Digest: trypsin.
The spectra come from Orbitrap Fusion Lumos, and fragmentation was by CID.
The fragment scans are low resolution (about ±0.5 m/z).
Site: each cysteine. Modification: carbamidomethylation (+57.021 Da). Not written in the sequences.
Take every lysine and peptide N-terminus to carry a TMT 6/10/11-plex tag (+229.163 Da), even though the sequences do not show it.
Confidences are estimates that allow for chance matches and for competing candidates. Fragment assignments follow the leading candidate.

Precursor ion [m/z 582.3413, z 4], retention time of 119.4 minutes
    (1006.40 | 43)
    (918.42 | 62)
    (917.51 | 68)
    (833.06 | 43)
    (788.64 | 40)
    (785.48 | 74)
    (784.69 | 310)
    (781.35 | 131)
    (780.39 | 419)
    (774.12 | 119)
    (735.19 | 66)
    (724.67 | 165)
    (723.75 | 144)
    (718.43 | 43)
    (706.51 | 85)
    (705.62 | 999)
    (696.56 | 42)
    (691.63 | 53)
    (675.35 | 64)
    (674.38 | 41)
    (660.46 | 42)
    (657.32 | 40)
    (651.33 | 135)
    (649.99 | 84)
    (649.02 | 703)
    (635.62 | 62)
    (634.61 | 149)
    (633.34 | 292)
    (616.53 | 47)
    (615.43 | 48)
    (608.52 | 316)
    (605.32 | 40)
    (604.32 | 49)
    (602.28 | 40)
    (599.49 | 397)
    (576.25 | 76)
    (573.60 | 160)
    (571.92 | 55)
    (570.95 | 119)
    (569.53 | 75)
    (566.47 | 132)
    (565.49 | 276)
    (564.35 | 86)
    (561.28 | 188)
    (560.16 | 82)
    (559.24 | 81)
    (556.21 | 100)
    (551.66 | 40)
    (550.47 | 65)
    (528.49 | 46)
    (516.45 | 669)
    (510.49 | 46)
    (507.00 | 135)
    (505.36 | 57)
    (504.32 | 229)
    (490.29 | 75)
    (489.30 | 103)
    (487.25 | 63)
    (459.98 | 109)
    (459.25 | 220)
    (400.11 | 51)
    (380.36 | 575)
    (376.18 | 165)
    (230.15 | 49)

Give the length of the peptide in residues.
Length: 15 residues.

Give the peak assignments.
376.18  y1
504.32  y2
633.34  y3
780.39  y4
917.51  y5
459.25  y5^2
784.69  y12^2
380.36  b3^2
507.00  b6^2
570.95  b7^2
599.49  b8^2
649.02  b9^2
705.62  b10^2
774.12  b11^2
516.45  b11^3
608.52  b13^3
651.33  b14^3
487.25  y2-NH3
615.43  y3-H2O
565.49  y7^2 or b12^3
505.36  y2 iso1
781.35  y4 iso1

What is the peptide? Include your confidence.
KGDGPVQGVIHFEQK
Est. probability: 0.99

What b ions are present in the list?
b3, b6, b7, b8, b9, b10, b11, b13 and b14.

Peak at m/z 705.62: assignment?
m/z 705.62 is due to b10^2, that is, the first 10 residues (KGDGPVQGVI), charge 2+.